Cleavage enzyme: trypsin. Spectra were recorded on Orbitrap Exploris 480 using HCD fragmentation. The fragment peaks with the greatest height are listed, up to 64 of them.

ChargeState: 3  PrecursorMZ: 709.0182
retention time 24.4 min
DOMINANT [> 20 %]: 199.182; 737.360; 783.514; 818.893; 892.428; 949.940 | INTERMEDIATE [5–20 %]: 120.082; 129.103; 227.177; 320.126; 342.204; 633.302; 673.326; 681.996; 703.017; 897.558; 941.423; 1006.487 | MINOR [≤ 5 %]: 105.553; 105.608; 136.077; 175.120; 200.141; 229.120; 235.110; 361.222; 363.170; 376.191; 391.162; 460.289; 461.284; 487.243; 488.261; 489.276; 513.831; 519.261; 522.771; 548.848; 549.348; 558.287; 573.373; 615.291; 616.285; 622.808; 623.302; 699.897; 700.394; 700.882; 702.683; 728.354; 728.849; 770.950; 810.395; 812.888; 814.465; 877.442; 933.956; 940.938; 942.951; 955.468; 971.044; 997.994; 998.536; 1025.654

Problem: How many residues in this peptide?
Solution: A total of 19 residues.

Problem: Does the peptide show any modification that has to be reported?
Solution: No.

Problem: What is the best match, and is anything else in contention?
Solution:
* IIDFYQTEAAAREEGRGAQ, 99%

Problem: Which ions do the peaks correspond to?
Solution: [(488.261, "y(5)"), (487.243, "y(9)^2"), (522.771, "y(10)^2"), (558.287, "y(11)^2"), (622.808, "y(12)^2"), (673.326, "y(13)^2"), (737.360, "y(14)^2"), (818.893, "y(15)^2"), (892.428, "y(16)^2"), (949.940, "y(17)^2"), (1006.487, "y(18)^2"), (227.177, "b(2)"), (342.204, "b(3)"), (489.276, "b(4)"), (955.468, "y(9)-H2O"), (728.354, "y(14)-H2O^2"), (728.849, "y(14)-NH3^2"), (940.938, "y(17)-H2O^2"), (941.423, "y(17)-NH3^2"), (810.395, "b(14)-H2O^2"), (199.182, "a(2)"), (703.017, "precursor-H2O^3"), (229.120, "ID internal"), (376.191, "IDF internal"), (120.082, "imm(F)"), (136.077, "imm(Y)")]

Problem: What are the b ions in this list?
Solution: b2, b3 and b4.

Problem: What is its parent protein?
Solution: Anti-sigma F factor antagonist (DEACI_2548, A0A8S0WPQ1), residues 113 to 131.

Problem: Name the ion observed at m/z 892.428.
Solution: Ion y(16)^2 is the peak at m/z 892.428: the last 16 residues (FYQTEAAAREEGRGAQ), charge 2+.

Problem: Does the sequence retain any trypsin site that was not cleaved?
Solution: 2: after R12 and R16.